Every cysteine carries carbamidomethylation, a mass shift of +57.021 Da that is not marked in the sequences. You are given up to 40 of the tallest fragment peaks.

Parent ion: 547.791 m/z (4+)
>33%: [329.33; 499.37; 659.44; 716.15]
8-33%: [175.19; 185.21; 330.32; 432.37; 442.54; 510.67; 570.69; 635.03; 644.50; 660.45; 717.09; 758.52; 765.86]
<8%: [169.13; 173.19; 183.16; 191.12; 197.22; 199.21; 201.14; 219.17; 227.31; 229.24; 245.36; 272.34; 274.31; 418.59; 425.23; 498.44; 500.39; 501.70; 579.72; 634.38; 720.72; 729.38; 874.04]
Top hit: AIAHPHSQALLQYVCGLGPR (confident, 99%)
PTMs: only the fixed ones | Elemental formula: C97H154N30O26S | Matched intensity: 66% | Taxon: Gallus gallus
Identified fragments: [(659.44, "y6"), (329.33, "y3"), (499.37, "y5"), (716.15, "b13²⁺"), (660.45, "y6 13C"), (185.21, "b2"), (175.19, "y1"), (510.67, "b14³⁺"), (442.54, "y4"), (765.86, "b14²⁺"), (570.69, "b11²⁺"), (758.52, "y7"), (500.39, "y5 13C"), (874.04, "b16²⁺"), (272.34, "y2"), (197.22, "b4²⁺")]

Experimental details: Source species: Gallus gallus. The study uses SILAC-based quantitative proteomics to characterise the protein composition of the mitotic chromosome scaffold in chicken cells. Heavy-labelled (Arg10/Lys8) and light samples are mixed and measured together, so each run holds several conditions. Protease: trypsin. Which instrument? LTQ Orbitrap Velos. The fragment scans are low resolution (about ±0.5 m/z).